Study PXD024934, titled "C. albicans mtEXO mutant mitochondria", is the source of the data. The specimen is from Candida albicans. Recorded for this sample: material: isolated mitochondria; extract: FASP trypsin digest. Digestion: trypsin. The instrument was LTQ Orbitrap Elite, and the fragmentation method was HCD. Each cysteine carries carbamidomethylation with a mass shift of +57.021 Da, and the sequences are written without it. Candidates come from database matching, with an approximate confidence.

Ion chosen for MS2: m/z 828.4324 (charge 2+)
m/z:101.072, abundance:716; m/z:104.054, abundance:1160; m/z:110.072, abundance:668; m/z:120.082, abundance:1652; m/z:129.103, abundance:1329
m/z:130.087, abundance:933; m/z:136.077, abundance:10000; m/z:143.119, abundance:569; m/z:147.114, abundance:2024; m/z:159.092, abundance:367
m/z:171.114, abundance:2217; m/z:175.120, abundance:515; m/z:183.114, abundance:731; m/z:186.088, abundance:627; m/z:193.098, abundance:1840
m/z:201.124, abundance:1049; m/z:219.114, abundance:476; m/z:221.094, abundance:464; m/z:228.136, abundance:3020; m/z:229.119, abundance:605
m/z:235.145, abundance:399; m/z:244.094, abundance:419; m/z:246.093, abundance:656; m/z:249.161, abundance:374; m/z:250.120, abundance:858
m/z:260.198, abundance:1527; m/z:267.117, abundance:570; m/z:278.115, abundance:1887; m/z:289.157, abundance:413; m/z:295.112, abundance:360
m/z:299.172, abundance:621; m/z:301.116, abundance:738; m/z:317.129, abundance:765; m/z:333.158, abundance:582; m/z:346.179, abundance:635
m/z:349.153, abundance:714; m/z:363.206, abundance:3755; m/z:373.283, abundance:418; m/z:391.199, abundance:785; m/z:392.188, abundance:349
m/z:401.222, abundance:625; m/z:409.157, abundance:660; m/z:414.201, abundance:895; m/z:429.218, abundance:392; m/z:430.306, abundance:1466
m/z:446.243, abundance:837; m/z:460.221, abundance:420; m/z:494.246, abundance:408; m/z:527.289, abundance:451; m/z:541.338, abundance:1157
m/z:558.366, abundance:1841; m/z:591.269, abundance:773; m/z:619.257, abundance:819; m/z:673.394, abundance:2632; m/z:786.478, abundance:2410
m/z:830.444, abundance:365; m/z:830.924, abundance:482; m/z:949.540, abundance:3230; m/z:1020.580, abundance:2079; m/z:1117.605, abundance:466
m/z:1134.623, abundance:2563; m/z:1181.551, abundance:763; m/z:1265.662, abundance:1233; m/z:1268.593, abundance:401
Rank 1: LGGYMNAYIDQGLLK, 0.99
Modified residues: none
Formula: C75H118N18O22S
Share of listed intensity explained: 81%
Backbone bonds with an ion: 13 of 14
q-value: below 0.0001
Protein's organism: Candida albicans
Residues whose order the peaks leave open: L1-G2
Fragment ions:
ion	m/z
y1 +K	147.114
y2 +L	260.198
y3 +L	373.283
y4 +G	430.306
y5 +Q	558.366
y6 +D	673.394
y7 +I	786.478
y8 +Y	949.540
y9 +A	1020.580
y10 +N	1134.623
y11 +M	1265.662
b2 +LG	171.114
b3 +G	228.136
b4 +Y	391.199
y1-H2O	129.103
y1-NH3	130.087
y5-NH3	541.338
y10-NH3	1117.605
b6-NH3	619.257
a2	143.119
a4	363.206
int NA	186.088
int GY-CO	193.098
int ID-CO	201.124
int GY	221.094
int ID	229.119
int DQ	244.094
int MN	246.093
int YM-CO	267.117
int GGY	278.115
int YM	295.112
int QGL	299.172
int DQG	301.116
int MNA	317.129
int NAY	349.153
int YMN	409.157
int IDQG	414.201
imm. Q	101.072
imm. M	104.054
imm. Y	136.077